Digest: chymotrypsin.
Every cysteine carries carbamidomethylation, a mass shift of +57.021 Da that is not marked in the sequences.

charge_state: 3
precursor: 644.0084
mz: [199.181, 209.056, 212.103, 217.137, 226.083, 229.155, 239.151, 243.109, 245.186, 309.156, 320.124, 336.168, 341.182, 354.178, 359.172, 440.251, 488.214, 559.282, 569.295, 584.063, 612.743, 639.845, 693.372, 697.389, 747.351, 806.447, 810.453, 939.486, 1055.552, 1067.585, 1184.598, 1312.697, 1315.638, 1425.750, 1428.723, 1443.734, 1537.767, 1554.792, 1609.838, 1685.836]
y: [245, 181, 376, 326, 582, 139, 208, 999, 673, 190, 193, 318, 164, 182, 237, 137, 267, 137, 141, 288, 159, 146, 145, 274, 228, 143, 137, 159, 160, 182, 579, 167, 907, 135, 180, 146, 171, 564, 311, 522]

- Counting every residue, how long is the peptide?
  16 amino acid residues.

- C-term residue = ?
  Residue: leucine or isoleucine (L/I).

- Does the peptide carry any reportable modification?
  None to report.

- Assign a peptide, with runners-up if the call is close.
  {"NQKPDKVEKPNFEMLL": "99%"}

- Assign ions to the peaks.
  PN internal 212.103; b2-NH3 226.083; b2 243.109; y2 245.186; KPD internal 341.182; b3-NH3 354.178; PNF internal 359.172; PDKV internal 440.251; PNFE internal 488.214; PDKVE internal 569.295; b11++ 639.845; b6-H2O 693.372; PDKVEK internal 697.389; b7 810.453; b8 939.486; b9 1067.585; b12 1425.750; b13-NH3 1537.767; b13 1554.792; b14 1685.836

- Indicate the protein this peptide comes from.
  CDK5RAP3 protein homolog (cdkr-3, Q9U2Y2), residues 246 to 261.

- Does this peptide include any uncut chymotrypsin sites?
  The sequence shows 2: after F12 and L15.